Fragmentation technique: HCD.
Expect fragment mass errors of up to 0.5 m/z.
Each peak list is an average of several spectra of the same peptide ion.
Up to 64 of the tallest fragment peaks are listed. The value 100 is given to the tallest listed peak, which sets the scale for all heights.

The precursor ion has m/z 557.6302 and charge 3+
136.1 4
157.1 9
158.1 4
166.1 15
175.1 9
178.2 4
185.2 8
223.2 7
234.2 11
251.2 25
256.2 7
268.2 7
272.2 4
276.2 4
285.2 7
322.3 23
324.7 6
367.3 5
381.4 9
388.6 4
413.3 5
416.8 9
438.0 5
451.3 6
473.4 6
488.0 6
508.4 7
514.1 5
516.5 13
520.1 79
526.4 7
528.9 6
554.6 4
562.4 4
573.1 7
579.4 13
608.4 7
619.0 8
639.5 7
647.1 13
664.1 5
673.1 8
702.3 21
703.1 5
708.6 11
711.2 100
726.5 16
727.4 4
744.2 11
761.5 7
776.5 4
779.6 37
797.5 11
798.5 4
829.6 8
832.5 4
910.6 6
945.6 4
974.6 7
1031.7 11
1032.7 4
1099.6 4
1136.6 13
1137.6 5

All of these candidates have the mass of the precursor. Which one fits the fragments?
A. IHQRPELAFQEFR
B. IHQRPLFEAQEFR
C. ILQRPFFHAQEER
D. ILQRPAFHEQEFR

A = IHQRPELAFQEFR. Matches (b and y ions) = 19 for A, 11 for B, 6 for C and 9 for D.

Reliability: 99%
Peak identities:
m/z 157.1: y1-H2O
m/z 175.1: y1
m/z 223.2: a2
m/z 234.2: b2-NH3
m/z 251.2: b2
m/z 268.2: b4++
m/z 322.3: y2
m/z 381.4: b6++
m/z 438.0: b7++
m/z 451.3: y3
m/z 473.4: b8++
m/z 520.1: y12+++ or y8++
m/z 562.4: y4-NH3
m/z 579.4: y4
m/z 647.1: y10++
m/z 711.2: y11++
m/z 726.5: y5
m/z 727.4: y5 M+1
m/z 761.5: b6
m/z 779.6: y12++
m/z 797.5: y6
m/z 798.5: y6 M+1
m/z 910.6: y7
m/z 945.6: b8
m/z 1136.6: y9
m/z 1137.6: y9 M+1